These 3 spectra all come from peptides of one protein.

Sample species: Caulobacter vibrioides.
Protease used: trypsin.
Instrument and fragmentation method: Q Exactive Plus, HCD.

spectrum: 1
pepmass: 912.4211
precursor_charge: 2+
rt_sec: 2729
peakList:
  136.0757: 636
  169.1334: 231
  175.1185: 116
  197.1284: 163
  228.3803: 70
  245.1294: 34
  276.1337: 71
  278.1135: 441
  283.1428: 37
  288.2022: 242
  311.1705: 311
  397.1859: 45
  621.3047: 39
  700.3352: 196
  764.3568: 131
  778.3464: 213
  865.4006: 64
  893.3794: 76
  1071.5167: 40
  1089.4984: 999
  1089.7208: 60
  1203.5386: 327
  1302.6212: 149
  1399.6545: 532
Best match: GGYFPVNPVDSC(+57.02)QDLR
ID confidence: 99%
Fragment matches:
175.1185: y1 +R
288.2022: y2 +L
778.3464: y6
893.3794: y7 +D
1089.4984: y9 +PV
1203.5386: y10 +N
1302.6212: y11 +V
1399.6545: y12 +P
700.3352: y12++
278.1135: b3 +GGY
621.3047: b6 +FPV
169.1334: int(PV-CO)
197.1284: int(PV)
245.1294: int(FP)
311.1705: int(PVN)
136.0757: immonium Y

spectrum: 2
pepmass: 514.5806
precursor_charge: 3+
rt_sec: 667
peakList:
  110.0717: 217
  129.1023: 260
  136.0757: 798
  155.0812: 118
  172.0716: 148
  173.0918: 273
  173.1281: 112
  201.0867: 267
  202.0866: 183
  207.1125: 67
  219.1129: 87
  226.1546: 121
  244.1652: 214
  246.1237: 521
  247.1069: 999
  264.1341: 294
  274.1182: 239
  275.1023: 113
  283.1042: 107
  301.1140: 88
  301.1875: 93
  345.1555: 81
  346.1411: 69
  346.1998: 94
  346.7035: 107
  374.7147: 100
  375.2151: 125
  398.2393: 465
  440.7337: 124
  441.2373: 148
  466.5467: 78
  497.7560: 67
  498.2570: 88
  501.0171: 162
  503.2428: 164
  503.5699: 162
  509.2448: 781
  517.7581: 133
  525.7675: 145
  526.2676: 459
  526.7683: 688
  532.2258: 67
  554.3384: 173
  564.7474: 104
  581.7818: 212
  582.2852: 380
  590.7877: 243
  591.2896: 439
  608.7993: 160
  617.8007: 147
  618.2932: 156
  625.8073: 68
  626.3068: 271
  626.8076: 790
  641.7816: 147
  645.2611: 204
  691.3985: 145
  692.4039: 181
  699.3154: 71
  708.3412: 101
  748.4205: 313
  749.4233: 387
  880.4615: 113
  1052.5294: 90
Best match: QYAEGNMGHRPGPK
ID confidence: 99%
Fragment matches:
244.1652: y2 +PK
301.1875: y3 +G
398.2393: y4 +P
554.3384: y5 +R
691.3985: y6 +H
346.1998: y6++
748.4205: y7 +G
374.7147: y7++
525.7675: y10++ +GNM
625.8073: y12++ +AE
129.1023: y1-H2O
226.1546: y2-H2O
581.7818: y11-NH3++
274.1182: b2-H2O
275.1023: b2-NH3
345.1555: b3-H2O
346.1411: b3-NH3
645.2611: b6-H2O
264.1341: a2
283.1042: int(EGN-H2O)
301.1140: int(EGN)
110.0717: immonium H
136.0757: immonium Y

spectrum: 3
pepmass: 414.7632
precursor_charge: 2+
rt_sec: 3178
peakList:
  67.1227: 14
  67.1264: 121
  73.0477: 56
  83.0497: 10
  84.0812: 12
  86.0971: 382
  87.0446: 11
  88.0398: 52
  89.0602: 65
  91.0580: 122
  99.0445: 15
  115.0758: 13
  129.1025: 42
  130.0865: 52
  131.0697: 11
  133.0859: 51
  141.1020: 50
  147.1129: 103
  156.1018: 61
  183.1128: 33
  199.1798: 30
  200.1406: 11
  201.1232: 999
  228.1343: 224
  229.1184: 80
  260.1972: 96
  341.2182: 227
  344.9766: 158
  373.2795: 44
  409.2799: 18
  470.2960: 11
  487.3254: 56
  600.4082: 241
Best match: DILNLIK
ID confidence: 99%
Fragment matches:
147.1129: y1 +K
260.1972: y2 +I
373.2795: y3 +L
487.3254: y4 +N
600.4082: y5 +L
229.1184: b2 +DI
129.1025: y1-H2O
130.0865: y1-NH3
470.2960: y4-NH3
88.0398: a1
201.1232: a2
200.1406: int(LN-CO)
228.1343: int(LN)
341.2182: int(ILN)
84.0812: immonium K-NH3
86.0971: immonium L/I

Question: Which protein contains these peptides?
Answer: Glutamine synthetase (glnA, A0A0H3C9D7).

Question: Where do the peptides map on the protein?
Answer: DILNLIK (6-12), QYAEGNMGHRPGPK (165-178), GGYFPVNPVDSCQDLR (179-194).

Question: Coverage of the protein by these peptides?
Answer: 8% coverage, from 37 of 469 residues.